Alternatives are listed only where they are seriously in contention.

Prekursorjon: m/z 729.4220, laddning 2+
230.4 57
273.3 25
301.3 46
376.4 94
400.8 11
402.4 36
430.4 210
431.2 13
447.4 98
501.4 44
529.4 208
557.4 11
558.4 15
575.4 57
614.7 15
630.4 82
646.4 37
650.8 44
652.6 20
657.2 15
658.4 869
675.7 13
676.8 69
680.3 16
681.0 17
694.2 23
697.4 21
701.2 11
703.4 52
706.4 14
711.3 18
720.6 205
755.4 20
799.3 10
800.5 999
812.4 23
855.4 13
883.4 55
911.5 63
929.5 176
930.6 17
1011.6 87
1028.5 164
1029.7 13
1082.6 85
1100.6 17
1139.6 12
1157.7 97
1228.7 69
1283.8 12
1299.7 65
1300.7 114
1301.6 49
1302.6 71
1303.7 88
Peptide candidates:
#1 (+229.16)-AEVEPGAQAK(+229.16), probability 99%
Bonds covered: 9 of 9
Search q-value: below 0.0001
Organism: Mus musculus
Precursor neutral mass: 1456.829 Da
Order taken from the database: none
Interpreted peaks:
a1 273.3
b1 301.3
y1 376.4
a2 402.4
b2 430.4
b2 isotope 431.2
y2 447.4
a3 501.4
b3 529.4
y3 575.4
a4 630.4
y4 646.4
b4 658.4
y5 703.4
precursor-H2O 2+ 720.6
b5 755.4
y6 800.5
b6 812.4
b7 883.4
y7-H2O 911.5
y7 929.5
y7 isotope 930.6
b8 1011.6
y8 1028.5
y8 isotope 1029.7
b9 1082.6
y9 1157.7

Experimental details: Derived from Mus musculus. Proteins were digested with trypsin. Fragmented using CID. Fragment m/z values are accurate only to about 0.5.